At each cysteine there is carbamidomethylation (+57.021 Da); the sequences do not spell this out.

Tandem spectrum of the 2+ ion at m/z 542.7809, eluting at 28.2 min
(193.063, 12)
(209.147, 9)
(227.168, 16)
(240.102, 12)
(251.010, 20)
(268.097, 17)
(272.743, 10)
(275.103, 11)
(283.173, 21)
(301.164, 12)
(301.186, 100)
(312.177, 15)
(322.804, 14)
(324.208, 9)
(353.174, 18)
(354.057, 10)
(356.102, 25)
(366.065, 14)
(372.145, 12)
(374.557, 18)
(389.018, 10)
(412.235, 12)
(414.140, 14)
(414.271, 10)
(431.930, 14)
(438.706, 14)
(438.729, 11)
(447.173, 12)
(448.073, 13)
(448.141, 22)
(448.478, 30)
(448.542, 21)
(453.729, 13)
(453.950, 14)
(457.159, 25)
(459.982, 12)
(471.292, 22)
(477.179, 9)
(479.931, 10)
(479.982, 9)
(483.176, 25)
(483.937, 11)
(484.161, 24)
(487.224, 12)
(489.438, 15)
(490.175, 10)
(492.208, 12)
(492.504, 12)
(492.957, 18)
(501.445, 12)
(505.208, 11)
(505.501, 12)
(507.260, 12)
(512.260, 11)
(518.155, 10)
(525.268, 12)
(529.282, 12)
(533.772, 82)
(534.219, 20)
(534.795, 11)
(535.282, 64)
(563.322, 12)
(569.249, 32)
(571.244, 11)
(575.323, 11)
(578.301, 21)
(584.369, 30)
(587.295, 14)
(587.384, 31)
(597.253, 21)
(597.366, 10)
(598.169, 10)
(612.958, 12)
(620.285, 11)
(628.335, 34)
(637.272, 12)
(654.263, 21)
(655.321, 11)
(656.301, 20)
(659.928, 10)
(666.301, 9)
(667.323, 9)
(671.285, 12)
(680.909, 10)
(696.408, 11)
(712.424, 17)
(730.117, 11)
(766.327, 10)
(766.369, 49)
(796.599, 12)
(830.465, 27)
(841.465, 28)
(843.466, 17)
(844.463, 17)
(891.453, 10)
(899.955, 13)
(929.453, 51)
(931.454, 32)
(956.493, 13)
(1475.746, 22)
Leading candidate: QDEQIGLPGK
Confidence: 99%
PTMs: none; Elemental formula: C46H77N13O17; Error: -8.1 ppm; Explained intensity: 29%; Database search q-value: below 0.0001; Measured neutral mass: 1083.547 Da; Order not shown by the fragments: P8-K10
Peak labels: y3 301.186, y4 414.271, y5 471.292, y6 584.369, y7 712.424, y8 841.465, y9 956.493, b6 671.285, y3-H2O 283.173, y8-H2O(2+) 412.235, b3-NH3 356.102, b4-H2O 483.176, b4-NH3 484.161, b5-NH3 597.253, b6-NH3 654.263, b7-H2O 766.369, prec-H2O(2+) 533.772

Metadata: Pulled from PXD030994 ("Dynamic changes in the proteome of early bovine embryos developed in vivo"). The biological material was derived from Bos taurus. Embryo pools lysed, reduced, alkylated and Trypsin/LysC digested with PreOmics iST kit; one embryo-equivalent (~300 ng) on Aurora C18 nanoLC column, 120 min gradient, timsTOF Pro DDA-PASEF; spectral counting quantification. The sample was digested using trypsin. The mass spectrometer was timsTOF Pro.